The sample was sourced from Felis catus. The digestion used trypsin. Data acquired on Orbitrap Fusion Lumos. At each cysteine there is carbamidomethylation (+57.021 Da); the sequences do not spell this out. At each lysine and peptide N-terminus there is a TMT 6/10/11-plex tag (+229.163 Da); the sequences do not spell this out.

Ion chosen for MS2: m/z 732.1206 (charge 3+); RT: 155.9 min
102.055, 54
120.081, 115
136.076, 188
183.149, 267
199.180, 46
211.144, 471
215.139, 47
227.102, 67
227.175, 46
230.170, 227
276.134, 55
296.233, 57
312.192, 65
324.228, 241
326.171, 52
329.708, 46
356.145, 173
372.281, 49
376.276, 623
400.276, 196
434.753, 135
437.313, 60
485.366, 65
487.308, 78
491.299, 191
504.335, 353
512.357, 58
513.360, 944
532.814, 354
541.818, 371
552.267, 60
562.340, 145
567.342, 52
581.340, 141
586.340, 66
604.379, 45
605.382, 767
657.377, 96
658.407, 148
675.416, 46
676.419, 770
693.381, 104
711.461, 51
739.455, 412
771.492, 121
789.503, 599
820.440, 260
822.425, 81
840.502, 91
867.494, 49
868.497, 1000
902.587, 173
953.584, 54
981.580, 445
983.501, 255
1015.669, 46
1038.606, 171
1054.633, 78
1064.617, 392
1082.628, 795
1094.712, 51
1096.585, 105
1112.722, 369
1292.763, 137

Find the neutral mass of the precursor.
Take the m/z, subtract 1.00728, multiply what remains by 3, and you get 2193.340 Da.

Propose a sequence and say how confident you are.
GLLPEELTPLILATQK
Confidence: confident, 99%

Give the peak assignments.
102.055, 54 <imm E>
120.081, 115 <?>
136.076, 188 <?>
183.149, 267 <int(LP-CO)>
199.180, 46 <int(LL-CO)>
211.144, 471 <int(LP)>
215.139, 47 <int(LT)>
227.102, 67 <int(PE)>
227.175, 46 <int(LL)>
230.170, 227 <whole tag>
276.134, 55 <?>
296.233, 57 <?>
312.192, 65 <int(LTP)>
324.228, 241 <int(LLP)>
326.171, 52 <?>
329.708, 46 <y4-H2O++>
356.145, 173 <int(PEE)>
372.281, 49 <a2>
376.276, 623 <y1>
400.276, 196 <b2>
434.753, 135 <?>
437.313, 60 <int(PLIL)>
485.366, 65 <a3>
487.308, 78 <y2-NH3>
491.299, 191 <?>
504.335, 353 <y2>
512.357, 58 <?>
513.360, 944 <b3>
532.814, 354 <?>
541.818, 371 <?>
552.267, 60 <?>
562.340, 145 <?>
567.342, 52 <?>
581.340, 141 <?>
586.340, 66 <?>
604.379, 45 <?>
605.382, 767 <y3>
657.377, 96 <?>
658.407, 148 <y4-H2O>
675.416, 46 <?>
676.419, 770 <y4>
693.381, 104 <?>
711.461, 51 <a5>
739.455, 412 <b5>
771.492, 121 <y5-H2O>
789.503, 599 <y5>
820.440, 260 <?>
822.425, 81 <?>
840.502, 91 <a6>
867.494, 49 <?>
868.497, 1000 <b6>
902.587, 173 <y6>
953.584, 54 <a7>
981.580, 445 <b7>
983.501, 255 <?>
1015.669, 46 <y7>
1038.606, 171 <?>
1054.633, 78 <a8>
1064.617, 392 <b8-H2O>
1082.628, 795 <b8>
1094.712, 51 <y8-H2O>
1096.585, 105 <?>
1112.722, 369 <y8>
1292.763, 137 <b10>